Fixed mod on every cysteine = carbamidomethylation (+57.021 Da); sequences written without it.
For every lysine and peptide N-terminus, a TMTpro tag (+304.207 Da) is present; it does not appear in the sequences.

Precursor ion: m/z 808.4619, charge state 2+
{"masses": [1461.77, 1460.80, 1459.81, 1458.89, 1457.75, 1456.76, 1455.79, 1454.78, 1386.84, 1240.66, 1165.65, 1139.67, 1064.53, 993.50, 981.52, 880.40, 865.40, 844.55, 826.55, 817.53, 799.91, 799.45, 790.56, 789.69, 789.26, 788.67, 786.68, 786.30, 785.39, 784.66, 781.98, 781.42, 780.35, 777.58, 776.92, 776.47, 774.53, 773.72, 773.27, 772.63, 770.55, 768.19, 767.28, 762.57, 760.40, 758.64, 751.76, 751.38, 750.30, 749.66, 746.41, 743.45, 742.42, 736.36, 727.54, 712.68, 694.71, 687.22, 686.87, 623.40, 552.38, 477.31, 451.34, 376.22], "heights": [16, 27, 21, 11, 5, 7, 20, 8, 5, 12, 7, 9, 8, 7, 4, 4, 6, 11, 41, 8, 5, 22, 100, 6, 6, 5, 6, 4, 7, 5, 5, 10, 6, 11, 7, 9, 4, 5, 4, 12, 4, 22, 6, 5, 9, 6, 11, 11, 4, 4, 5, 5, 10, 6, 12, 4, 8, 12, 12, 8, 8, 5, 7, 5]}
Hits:
1. ATGTTEQATK (confident, 99%)
Calculated monoisotopic mass: 1614.9074 Da; Bond coverage: 8 of 9; Protein: Ferric hydroxamate ABC transporter, periplasmic substrate binding protein FhuD (KY5_0692c, A0A291Q1U5); Peptide ends: one end was not made by the enzyme; Residues whose order the peaks leave open: G3-T4
Peak assignments:
- precursor-H2O++, 799.45
- y9, 1240.66
- y4, 751.38
- y8, 1139.67
- b8, 1064.53
- y2, 552.38
- y3, 623.40
- b9, 1165.65
- b7, 993.50
- y1, 451.34
- b6, 865.40
- b5, 736.36
- b1, 376.22
- b2, 477.31
- y6, 981.52
- y5, 880.40

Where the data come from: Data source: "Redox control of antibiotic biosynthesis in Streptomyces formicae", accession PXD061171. The sample is from Streptomyces formicae. Protease: trypsin. Instrument used: Orbitrap Eclipse. Fragmentation used: CID. MS2 resolution: low (0.5 m/z tolerance).